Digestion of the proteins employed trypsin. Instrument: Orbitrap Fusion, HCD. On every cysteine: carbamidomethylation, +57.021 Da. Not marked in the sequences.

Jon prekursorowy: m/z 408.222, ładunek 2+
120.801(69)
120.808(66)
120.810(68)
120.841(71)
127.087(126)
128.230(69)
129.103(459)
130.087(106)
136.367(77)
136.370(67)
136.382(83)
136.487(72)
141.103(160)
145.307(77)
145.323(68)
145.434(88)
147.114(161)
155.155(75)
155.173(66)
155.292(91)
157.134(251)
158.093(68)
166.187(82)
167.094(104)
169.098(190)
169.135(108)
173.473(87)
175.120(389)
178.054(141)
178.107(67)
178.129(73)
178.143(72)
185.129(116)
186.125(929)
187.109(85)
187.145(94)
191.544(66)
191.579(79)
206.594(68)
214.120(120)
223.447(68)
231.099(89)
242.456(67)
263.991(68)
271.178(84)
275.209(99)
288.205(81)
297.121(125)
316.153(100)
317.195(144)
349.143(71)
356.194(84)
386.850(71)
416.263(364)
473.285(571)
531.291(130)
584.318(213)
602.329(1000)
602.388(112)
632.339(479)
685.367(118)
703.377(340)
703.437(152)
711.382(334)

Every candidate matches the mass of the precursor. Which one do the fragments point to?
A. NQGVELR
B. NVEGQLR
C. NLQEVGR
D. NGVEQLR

The peptide is NVEGQLR (B). Totals of matched b and y ions: 2 for A, 6 for B, 2 for C and 3 for D.

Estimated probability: 99%
Peak annotations: 175.12 = y1 +R, 288.21 = y2 +L, 416.26 = y3 +Q, 473.29 = y4 +G, 602.33 = y5 +E, 214.12 = b2 +NV, 158.09 = y1-NH3, 271.18 = y2-NH3, 584.32 = y5-H2O, 186.13 = a2